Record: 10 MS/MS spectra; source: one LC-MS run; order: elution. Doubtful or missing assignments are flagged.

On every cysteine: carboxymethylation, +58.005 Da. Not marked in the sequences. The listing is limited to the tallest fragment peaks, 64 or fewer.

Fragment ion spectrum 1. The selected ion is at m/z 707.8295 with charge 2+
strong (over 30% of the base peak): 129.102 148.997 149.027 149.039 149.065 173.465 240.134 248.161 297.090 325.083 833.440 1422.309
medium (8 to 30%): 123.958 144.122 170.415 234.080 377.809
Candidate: CYEKEQQTVTK [0.90]
Mass error: -0.1 ppm | Matched intensity: 32%
Fragment ions: 248.161: y2, 833.440: y7, 325.083: b2, 129.102: y1-H2O, 297.090: a2

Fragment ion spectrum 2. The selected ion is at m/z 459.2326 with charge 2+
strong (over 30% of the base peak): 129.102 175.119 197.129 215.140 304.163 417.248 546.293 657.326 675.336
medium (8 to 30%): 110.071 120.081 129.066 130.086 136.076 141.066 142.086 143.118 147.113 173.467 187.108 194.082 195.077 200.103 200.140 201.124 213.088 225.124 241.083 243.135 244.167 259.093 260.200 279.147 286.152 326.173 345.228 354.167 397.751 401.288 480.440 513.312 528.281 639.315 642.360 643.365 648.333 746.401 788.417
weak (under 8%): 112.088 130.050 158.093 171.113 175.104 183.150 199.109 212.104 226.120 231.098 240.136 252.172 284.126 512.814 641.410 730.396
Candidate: ELEELER [0.80]; alternatively EIEELER [0.10]; alternatively EIEEIER [0.10]
These differ only by I and L, which have the same mass.
Fragment ions (top candidate): 175.119: y1, 304.163: y2, 417.248: y3, 546.293: y4, 675.336: y5, 788.417: y6, 243.135: b2, 158.093: y1-NH3, 286.152: y2-H2O, 528.281: y4-H2O, 657.326: y5-H2O, 225.124: b2-H2O, 354.167: b3-H2O, 215.140: a2, 231.098: EE-CO internal, 241.083: EE-H2O internal, 259.093: EE internal, 112.088: R-NH3 immonium

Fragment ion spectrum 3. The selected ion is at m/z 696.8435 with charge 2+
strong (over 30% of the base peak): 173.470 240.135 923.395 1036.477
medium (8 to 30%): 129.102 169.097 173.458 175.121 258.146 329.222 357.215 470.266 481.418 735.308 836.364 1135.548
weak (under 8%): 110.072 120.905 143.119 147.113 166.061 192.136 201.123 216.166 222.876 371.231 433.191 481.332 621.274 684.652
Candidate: VSAVISTNSTPCR [0.99]
Mass error: +0.7 ppm | Matched intensity: 57%
Fragment ions: 175.121: y1, 433.191: y3, 621.274: y5, 735.308: y6, 836.364: y7, 923.395: y8, 1036.477: y9, 1135.548: y10, 258.146: b3, 357.215: b4, 169.097: b2-H2O, 240.135: b3-H2O, 329.222: a4, 201.123: IS internal, 371.231: SAVI internal

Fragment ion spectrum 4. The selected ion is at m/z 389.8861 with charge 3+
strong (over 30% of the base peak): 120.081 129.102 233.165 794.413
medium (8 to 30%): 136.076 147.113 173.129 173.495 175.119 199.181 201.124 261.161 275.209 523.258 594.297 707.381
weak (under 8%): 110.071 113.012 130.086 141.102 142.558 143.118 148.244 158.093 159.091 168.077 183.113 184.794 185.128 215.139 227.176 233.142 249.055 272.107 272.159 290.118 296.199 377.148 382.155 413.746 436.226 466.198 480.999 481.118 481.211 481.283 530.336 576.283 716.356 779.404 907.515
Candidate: FILSLASCKK [0.99]
Mass error: -0.4 ppm | Matched intensity: 78%
Fragment ions: 147.113: y1, 275.209: y2, 436.226: y3, 523.258: y4, 594.297: y5, 707.381: y6, 794.413: y7, 261.161: b2, 129.102: y1-H2O, 130.086: y1-NH3, 576.283: y5-H2O, 233.165: a2, 173.129: LS-CO internal, 183.113: LS-H2O internal, 185.128: LA internal, 199.181: IL-CO internal, 201.124: LS internal, 227.176: IL internal, 249.055: SC internal, 290.118: CK internal, 120.081: F immonium

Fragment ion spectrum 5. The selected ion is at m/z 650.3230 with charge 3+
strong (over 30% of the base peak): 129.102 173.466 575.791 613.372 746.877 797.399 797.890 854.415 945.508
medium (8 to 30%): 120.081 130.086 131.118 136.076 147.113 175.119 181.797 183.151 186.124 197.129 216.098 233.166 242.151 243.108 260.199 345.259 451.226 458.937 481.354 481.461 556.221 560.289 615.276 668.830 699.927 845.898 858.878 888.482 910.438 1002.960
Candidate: LQNTGVADGYPVRLECR [0.90]
Mass error: -0.0 ppm | Matched intensity: 35%
Fragment ions: 175.119: y1, 575.791: y9++, 668.830: y11++, 746.877: y13++, 797.399: y14++, 854.415: y15++, 242.151: b2, 845.898: y15-NH3++, 136.076: Y immonium

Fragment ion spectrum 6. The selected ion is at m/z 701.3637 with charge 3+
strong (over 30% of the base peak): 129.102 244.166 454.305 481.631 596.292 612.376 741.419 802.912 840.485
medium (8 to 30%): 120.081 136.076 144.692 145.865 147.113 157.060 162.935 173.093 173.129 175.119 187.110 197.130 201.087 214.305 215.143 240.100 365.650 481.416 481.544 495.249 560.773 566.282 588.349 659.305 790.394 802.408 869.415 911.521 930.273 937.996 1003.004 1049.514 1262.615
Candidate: KAIGGEFSDTNAAVEGTPLPK [0.90]
Mass error: +0.1 ppm | Matched intensity: 51%
Fragment ions: 147.113: y1, 244.166: y2, 454.305: y4, 612.376: y6, 741.419: y7, 840.485: y8, 911.521: y9, 560.773: b11++, 596.292: b12++, 1262.615: b13, 129.102: y1-H2O, 120.081: F immonium

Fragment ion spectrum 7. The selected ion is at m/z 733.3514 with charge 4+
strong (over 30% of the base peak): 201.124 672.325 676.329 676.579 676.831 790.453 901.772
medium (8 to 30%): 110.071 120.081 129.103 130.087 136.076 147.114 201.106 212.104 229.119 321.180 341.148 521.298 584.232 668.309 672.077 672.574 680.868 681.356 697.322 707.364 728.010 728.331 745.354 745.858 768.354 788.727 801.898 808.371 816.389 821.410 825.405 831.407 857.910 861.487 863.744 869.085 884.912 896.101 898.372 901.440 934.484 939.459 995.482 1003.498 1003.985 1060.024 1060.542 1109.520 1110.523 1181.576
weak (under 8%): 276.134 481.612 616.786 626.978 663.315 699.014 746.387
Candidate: DIPNENELQFQIKECHLNADTVSSK [0.99]
Mass error: +0.0 ppm | Matched intensity: 59%
Fragment ions: 147.114: y1, 321.180: y3, 521.298: y5, 707.364: y7, 821.410: y8, 934.484: y9, 616.786: y11++, 745.354: y13++, 801.898: y14++, 939.459: y16++, 1003.498: y17++, 1060.024: y18++, 1181.576: y20++, 869.085: y22+++, 901.440: y23+++, 676.329: y23++++, 229.119: b2, 129.103: y1-H2O, 130.087: y1-NH3, 201.124: a2, 341.148: PNE internal, 584.232: PNENE internal, 697.322: PNENEL internal, 110.071: H immonium, 120.081: F immonium, 676.579: y23++++ iso1, 676.831: y23++++ iso2, 901.772: y23+++ iso1

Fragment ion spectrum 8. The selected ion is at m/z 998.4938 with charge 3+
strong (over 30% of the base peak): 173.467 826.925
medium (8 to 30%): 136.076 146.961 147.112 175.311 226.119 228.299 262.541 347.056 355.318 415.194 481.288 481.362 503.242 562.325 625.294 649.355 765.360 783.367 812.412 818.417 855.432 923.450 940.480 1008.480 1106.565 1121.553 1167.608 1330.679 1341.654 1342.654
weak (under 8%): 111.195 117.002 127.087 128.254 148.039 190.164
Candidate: GPTSGPQSAPQIYGPPQYNIQYSSSAAVK [0.90]
Mass error: +1.0 ppm | Matched intensity: 68%
Fragment ions: 147.112: y1, 562.325: y6, 649.355: y7, 812.412: y8, 940.480: y9, 1167.608: y11, 1330.679: y12, 826.925: y15++, 855.432: y16++, 625.294: b7, 783.367: b9, 1008.480: b11, 1121.553: b12, 1341.654: b14, 923.450: y9-NH3, 818.417: y15-NH3++, 765.360: b9-H2O, 127.087: a2, 226.119: PQ internal, 136.076: Y immonium, 1342.654: b14 iso1

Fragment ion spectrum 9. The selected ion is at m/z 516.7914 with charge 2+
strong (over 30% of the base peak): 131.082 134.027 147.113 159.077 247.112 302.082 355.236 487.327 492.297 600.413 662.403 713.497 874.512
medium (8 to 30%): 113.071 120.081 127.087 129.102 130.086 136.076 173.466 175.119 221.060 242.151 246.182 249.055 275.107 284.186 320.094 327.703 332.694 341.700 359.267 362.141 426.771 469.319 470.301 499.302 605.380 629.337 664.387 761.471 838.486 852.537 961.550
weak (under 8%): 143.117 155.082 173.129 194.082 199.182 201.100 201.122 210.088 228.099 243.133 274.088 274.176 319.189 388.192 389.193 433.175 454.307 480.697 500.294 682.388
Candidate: ASCILQLVK [0.99]
Mass error: -0.3 ppm | Matched intensity: 61%
Fragment ions: 147.113: y1, 246.182: y2, 359.267: y3, 487.327: y4, 600.413: y5, 713.497: y6, 874.512: y7, 961.550: y8, 159.077: b2, 320.094: b3, 433.175: b4, 129.102: y1-H2O, 130.086: y1-NH3, 469.319: y4-H2O, 470.301: y4-NH3, 302.082: b3-H2O, 131.082: a2, 221.060: SC-CO internal, 242.151: LQ internal, 247.112: CI-CO internal, 249.055: SC internal, 275.107: CI internal, 355.236: ILQ internal, 362.141: SCI internal, 388.192: CIL internal, 454.307: LQLV internal

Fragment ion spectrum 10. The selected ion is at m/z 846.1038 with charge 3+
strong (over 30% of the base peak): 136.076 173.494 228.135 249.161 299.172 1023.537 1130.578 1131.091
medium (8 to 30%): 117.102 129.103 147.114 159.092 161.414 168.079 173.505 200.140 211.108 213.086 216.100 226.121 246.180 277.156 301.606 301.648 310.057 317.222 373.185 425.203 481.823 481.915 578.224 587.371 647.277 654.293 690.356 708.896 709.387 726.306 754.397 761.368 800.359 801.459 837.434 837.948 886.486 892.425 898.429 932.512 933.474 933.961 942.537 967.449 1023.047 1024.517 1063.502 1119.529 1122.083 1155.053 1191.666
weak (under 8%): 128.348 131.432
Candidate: YISQCIDEIKQELKQDNIAVK [0.90]
Mass error: +0.2 ppm | Matched intensity: 32%
Fragment ions: 147.114: y1, 246.180: y2, 317.222: y3, 942.537: y16++, 1023.047: y17++, 1130.578: y19++, 277.156: b2, 129.103: y1-H2O, 1122.083: y19-NH3++, 249.161: a2, 299.172: NIA internal, 136.076: Y immonium

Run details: Sample species: Homo sapiens. The proteins underwent trypsin digestion. Spectra from Orbitrap Fusion.